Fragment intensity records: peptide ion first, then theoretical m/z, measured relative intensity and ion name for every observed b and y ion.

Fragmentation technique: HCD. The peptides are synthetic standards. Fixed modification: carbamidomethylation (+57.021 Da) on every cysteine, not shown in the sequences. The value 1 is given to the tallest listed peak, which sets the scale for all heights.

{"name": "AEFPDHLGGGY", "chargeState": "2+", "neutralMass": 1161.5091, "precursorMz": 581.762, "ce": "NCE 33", "MZ": [182.081,201.087,239.103,296.124,348.155,353.146,408.188,466.230,481.722,603.289,718.315,815.368,962.437,981.442], "intensity": [0.250,1.000,0.130,0.040,0.050,0.040,0.300,0.060,0.190,0.190,0.090,0.670,0.240,0.020], "assignment": ["y1","b2","y2","y3","b3","y4","y8(2+)","y5","y9(2+)","y6","y7","y8","y9","b10"]}

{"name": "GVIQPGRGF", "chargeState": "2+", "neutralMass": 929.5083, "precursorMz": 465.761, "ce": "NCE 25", "MZ": [157.097,166.086,223.108,267.145,270.181,379.209,387.716,398.240,436.230,533.283,661.342,774.426], "intensity": [0.050,0.060,0.020,0.020,0.130,0.040,0.060,0.040,0.030,1.000,0.280,0.120], "assignment": ["b2","y1","y2","y5(2+)","b3","y3","y7(2+)","b4","y4","y5","y6","y7"]}

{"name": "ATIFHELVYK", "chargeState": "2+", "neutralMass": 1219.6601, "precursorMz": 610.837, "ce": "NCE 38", "MZ": [147.113,173.092,286.176,310.176,394.719,409.245,468.253,522.329,524.795,570.303,575.319,651.371,699.346,788.430,812.430,911.499,935.499,1048.583], "intensity": [0.950,0.360,0.050,1.000,0.410,0.130,0.200,0.280,0.070,0.250,0.050,0.510,0.780,0.600,0.510,0.130,0.490,0.080], "assignment": ["y1","b2","b3","y2","y6(2+)","y3","y7(2+)","y4","y8(2+)","b5","y9(2+)","y5","b6","y6","b7","b8","y7","y8"]}

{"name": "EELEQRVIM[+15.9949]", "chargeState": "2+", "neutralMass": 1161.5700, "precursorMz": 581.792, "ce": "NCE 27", "MZ": [166.053,259.092,279.137,372.177,378.206,393.193,396.208,442.727,452.750,499.269,501.219,517.271,534.307,662.365,785.379,791.408,884.447,904.492,997.531,1033.535], "intensity": [1.000,0.570,0.450,0.070,0.050,0.030,0.030,0.050,0.190,0.030,0.030,0.010,0.390,0.890,0.110,0.940,0.230,0.770,0.370,0.020], "assignment": ["y1","b2","y2","b3","y3","b6(2+)","y6(2+)","b7(2+)","y7(2+)","b8(2+)","b4","y8(2+)","y4","y5","b6","y6","b7","y7","b8","y8"]}

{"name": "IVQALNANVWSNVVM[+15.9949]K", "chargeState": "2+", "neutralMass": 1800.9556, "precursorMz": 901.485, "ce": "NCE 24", "MZ": [147.113,213.160,294.148,341.218,393.217,412.255,492.285,525.340,606.328,639.382,693.360,695.861,710.420,795.409,824.462,879.439,923.531,978.508,1092.551,1109.610,1163.588,1277.631,1390.715,1409.754,1461.752,1589.810], "intensity": [0.217,0.217,0.522,0.609,0.522,0.652,0.087,0.348,0.217,0.087,0.522,0.087,0.217,0.435,0.087,0.870,0.261,0.217,0.739,0.087,0.478,1.000,0.391,0.130,0.391,0.087], "assignment": ["y1","b2","y2","b3","y3","b4","y4","b5","y5","b6","y6","y12(2+)","b7","y14(2+)","b8","y7","b9","y8","y9","b10","y10","y11","y12","b13","y13","y14"]}

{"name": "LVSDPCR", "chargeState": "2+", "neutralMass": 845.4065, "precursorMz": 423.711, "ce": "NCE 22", "MZ": [213.160,300.192,367.169,415.219,432.202,547.229,634.261,733.330], "intensity": [0.370,0.020,0.020,0.050,0.250,0.040,1.000,0.070], "assignment": ["b2","b3","y6(2+)","b4","y3","y4","y5","y6"]}

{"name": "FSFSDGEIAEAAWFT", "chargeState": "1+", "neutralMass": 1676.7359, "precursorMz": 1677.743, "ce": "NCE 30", "MZ": [235.108,267.134,382.176,469.208,584.235,770.299,883.383,954.420,1083.463,1154.500,1225.537,1411.616,1558.685], "intensity": [0.250,0.100,0.140,0.090,0.380,1.000,0.650,0.480,0.380,0.400,0.330,0.200,0.220], "assignment": ["b2","y2","b3","b4","b5","b7","b8","b9","b10","b11","b12","b13","b14"]}